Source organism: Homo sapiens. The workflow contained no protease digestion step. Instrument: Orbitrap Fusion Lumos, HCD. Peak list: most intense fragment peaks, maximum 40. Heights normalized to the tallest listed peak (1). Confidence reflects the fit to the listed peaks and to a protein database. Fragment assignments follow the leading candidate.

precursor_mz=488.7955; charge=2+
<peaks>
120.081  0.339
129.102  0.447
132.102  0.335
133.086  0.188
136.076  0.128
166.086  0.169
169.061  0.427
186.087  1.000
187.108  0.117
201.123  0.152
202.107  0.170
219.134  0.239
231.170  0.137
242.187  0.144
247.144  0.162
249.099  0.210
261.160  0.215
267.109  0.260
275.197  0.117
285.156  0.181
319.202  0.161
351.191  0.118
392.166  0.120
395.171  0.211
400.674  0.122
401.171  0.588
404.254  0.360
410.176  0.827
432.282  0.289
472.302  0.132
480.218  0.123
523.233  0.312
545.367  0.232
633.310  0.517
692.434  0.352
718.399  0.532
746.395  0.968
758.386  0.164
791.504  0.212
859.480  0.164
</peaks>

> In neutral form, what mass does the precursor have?
First m/z − 1.00728, then × 2: 975.576 Da.

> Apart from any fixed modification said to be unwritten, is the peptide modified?
No reportable modification.

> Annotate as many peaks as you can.
132.102 = y1 +L | 432.282 = y4 +KTA | 545.367 = y5 +L | 692.434 = y6 +F | 791.504 = y7 +V | 186.087 = b2 +GQ | 285.156 = b3 +V | 169.061 = b2-NH3 | 120.081 = F immonium

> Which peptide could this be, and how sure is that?
* GQVFLKTAL [0.99]

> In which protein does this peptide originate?
3'-5' exoribonuclease HELZ2 (HELZ2, Q9BYK8), residues 615 to 623.

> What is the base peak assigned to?
m/z 186.087: b2, the first 2 residues (GQ), charge 1+.